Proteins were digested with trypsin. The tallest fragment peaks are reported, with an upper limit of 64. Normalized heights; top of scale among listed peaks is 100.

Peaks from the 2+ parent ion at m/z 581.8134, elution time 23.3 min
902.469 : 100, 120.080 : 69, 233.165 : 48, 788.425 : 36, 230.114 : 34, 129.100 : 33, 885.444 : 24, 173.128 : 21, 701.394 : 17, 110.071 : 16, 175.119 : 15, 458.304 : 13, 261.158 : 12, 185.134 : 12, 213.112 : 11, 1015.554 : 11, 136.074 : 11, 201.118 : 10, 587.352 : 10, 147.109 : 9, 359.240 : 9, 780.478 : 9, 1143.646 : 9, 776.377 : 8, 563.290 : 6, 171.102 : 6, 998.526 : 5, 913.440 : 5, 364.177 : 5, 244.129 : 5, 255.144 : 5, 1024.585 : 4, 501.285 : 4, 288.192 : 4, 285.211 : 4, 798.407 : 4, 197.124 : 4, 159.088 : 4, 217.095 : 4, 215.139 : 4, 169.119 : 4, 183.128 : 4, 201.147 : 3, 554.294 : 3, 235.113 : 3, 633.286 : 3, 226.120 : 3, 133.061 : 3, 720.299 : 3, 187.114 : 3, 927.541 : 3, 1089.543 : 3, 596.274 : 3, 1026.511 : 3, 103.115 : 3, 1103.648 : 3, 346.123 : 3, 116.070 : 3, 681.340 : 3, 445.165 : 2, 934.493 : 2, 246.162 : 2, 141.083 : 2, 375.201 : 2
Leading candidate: FLNSNEVAIR [0.99]
Mods: none
Chemical formula: C51H83N15O16
Cleavages seen: 8 of 9
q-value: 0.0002
Peak assignments: 120.080: immonium F, 175.119: y1+, 233.165: a2+, 261.158: b2+, 359.240: y3+, 375.201: b3+, 445.165: int NSNE, 458.304: y4+, 587.352: y5+, 701.394: y6+, 788.425: y7+, 885.444: y8-NH3+, 902.469: y8+, 998.526: y9-NH3+, 1015.554: y9+